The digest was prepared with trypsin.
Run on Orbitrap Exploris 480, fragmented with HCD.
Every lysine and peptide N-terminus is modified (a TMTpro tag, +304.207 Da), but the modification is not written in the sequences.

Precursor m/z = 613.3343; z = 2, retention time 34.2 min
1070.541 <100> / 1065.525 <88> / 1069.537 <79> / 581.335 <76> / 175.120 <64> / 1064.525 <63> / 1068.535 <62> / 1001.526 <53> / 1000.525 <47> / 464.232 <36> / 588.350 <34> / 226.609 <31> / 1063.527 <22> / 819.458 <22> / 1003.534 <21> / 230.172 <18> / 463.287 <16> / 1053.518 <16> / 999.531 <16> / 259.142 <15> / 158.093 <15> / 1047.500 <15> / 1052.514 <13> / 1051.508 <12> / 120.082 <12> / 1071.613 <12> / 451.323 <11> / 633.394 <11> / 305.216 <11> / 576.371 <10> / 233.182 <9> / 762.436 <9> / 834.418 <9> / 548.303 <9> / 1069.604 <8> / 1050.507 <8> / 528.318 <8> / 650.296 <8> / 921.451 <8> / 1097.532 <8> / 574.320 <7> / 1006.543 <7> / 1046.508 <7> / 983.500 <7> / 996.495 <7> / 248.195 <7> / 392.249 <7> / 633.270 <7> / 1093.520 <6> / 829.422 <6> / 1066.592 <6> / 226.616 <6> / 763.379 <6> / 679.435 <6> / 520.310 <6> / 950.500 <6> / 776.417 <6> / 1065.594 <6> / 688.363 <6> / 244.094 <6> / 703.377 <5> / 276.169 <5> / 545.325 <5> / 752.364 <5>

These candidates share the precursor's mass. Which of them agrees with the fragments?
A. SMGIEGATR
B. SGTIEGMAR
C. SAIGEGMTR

Option C: SAIGEGMTR. Ion matches (b and y): 6 for A, 3 for B and 13 for C.

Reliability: 99%
Fragment ions: y1 175.120 | y4 464.232 | b6 819.458 | b2 463.287 | y2-NH3 259.142 | y1-NH3 158.093 | b4 633.394 | tag ion 305.216 | b3 576.371 | b5 762.436 | y8 834.418 | y6 650.296 | b1 392.249 | y6-NH3 633.270 | y7 763.379 | b7 950.500 | y2 276.169